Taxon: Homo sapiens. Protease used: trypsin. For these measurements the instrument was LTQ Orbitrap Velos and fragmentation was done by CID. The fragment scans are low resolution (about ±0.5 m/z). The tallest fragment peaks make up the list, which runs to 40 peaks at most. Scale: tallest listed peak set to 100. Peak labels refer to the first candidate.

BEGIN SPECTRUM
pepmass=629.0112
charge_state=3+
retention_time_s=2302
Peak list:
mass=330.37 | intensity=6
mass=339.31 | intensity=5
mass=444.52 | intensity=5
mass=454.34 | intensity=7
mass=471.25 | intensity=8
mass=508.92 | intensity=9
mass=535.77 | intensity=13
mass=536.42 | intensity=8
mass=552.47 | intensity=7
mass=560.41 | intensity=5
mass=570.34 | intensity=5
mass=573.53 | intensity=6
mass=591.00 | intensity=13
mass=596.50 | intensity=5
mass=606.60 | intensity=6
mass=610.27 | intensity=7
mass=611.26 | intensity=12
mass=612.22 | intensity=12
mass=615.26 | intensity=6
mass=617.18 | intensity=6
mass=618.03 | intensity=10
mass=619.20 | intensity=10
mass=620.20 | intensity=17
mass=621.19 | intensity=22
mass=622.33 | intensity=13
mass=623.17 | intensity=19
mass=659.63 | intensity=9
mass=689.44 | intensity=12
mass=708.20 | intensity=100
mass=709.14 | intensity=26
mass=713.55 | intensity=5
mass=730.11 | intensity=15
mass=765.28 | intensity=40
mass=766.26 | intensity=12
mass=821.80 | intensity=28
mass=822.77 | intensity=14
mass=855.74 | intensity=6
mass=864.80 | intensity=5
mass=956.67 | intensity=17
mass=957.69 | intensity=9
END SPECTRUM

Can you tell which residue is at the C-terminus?
R (arginine).

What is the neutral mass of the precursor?
That works out to 1884.012 Da: (m/z − 1.00728) × 3.

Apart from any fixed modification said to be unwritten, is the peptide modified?
None.

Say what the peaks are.
m/z 330.37: y5++
m/z 339.31: b3-H2O
m/z 454.34: b4-NH3
m/z 471.25: b4
m/z 560.41: y9++
m/z 591.00: y15+++
m/z 611.26: y10++
m/z 623.17: parent-H2O+++
m/z 659.63: y5 or y11++
m/z 708.20: y12++
m/z 765.28: y13++
m/z 821.80: y14++

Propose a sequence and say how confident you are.
DKLNPPTPSIYLENKR, high, 99%

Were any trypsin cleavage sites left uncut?
Yes; the enzyme missed 2, after K2 and K15.